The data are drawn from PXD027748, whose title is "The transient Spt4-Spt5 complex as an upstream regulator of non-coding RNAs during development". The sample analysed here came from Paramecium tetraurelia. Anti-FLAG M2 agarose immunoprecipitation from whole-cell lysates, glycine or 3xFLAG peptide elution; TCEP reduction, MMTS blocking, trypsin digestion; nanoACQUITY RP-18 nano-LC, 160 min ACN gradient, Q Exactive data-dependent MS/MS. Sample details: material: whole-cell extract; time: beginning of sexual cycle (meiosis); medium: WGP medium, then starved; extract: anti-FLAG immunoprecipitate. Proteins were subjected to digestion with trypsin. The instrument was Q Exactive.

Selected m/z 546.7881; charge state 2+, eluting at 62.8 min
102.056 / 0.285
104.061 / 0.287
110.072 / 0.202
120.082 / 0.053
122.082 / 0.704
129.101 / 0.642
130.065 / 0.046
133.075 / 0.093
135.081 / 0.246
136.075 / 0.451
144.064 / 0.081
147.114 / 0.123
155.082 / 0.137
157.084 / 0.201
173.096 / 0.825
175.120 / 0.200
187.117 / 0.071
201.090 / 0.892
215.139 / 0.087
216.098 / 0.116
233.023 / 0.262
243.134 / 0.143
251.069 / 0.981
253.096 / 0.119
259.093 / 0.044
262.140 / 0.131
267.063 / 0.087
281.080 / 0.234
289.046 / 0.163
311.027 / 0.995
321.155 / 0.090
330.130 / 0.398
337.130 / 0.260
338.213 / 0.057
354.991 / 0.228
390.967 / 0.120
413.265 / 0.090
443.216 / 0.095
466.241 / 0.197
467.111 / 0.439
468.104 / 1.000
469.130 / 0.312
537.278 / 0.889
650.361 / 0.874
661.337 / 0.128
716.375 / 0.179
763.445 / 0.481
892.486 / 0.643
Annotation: {"102.056": "immonium E", "136.075": "immonium Y", "175.120": "y1", "201.090": "b2", "321.155": "y2-NH3", "330.130": "b3", "443.216": "b4", "466.241": "y3", "537.278": "y4", "650.361": "y5", "763.445": "y6", "892.486": "y7"}
Best candidate: AEELLAQYR (confidence 0.99)
Mods: none
Precursor mass error: +0.5 ppm
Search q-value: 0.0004